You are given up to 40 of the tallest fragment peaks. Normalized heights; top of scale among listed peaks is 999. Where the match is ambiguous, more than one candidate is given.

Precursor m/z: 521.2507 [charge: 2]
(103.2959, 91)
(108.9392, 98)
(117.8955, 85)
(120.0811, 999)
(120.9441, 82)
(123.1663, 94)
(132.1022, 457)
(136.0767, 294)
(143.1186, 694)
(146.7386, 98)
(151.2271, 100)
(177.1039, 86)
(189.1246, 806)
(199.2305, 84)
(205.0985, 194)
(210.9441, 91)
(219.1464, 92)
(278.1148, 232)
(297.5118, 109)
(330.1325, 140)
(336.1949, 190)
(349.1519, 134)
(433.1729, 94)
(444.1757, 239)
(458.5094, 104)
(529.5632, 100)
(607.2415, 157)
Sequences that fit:
* YNAEEVFGI (0.99)
Modifications: none
Chemical formula: C48H68N10O16
Monoisotopic mass: 1040.4815 Da
Matched intensity: 66%
Cleavages seen: 6 of 8
Neutral mass: 1040.487 Da
Ion assignments: Imm-F 120.0811 | y1 132.1022 | Imm-Y 136.0767 | int FG-28 177.1039 | y2 189.1246 | int FG 205.0985 | b2 278.1148 | int AEE 330.1325 | y3 336.1949 | b3 349.1519 | int NAEE 444.1757 | b5 607.2415

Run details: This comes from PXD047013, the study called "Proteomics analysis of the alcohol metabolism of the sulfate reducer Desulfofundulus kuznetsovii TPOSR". The sample was prepared from Desulfofundulus sp. TPOSR. Digested with trypsin. Fragmentation was carried out by HCD, with Orbitrap Exploris 480 as the instrument.